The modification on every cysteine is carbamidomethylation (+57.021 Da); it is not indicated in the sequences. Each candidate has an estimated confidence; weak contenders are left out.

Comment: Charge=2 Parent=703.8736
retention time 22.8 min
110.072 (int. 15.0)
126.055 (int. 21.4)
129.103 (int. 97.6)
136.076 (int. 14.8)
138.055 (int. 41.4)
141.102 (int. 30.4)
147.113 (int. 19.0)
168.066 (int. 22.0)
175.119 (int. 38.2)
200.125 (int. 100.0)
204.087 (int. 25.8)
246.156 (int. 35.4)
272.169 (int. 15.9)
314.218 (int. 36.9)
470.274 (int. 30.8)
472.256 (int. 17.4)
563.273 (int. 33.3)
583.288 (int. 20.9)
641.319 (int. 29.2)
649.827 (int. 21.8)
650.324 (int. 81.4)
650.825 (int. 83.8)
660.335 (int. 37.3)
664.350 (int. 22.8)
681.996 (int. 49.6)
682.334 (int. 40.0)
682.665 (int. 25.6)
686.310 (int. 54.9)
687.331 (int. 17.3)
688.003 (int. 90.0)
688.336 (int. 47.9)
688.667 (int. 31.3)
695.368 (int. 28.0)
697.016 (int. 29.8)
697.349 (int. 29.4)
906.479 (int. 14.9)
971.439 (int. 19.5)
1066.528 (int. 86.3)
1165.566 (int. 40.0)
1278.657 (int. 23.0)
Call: KLGSDLEGHPTPR
Estimated probability: 0.99
Not ruled out: nothing close
Mods: none | Formula: C60H99N19O20 | Monoisotopic mass: 1405.7314 Da | Mass error: +0.9 ppm | Protein's organism: Tenebrio molitor | Order not shown by the fragments: G3-D5, L6-E7, G8-H9, P10-T11
What each peak is: y11 = 1165.566; y1 = 175.119; y4 = 470.274; parent-NH3^2+ = 695.368; y12 = 1278.657; y6 = 664.350; y11^2+ = 583.288; y2 = 272.169; imm(H) = 110.072; y8 = 906.479

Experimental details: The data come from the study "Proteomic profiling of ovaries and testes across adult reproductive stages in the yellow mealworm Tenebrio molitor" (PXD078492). The sample is from Tenebrio molitor. The proteins underwent trypsin digestion. Run on Q Exactive HF, fragmented with HCD.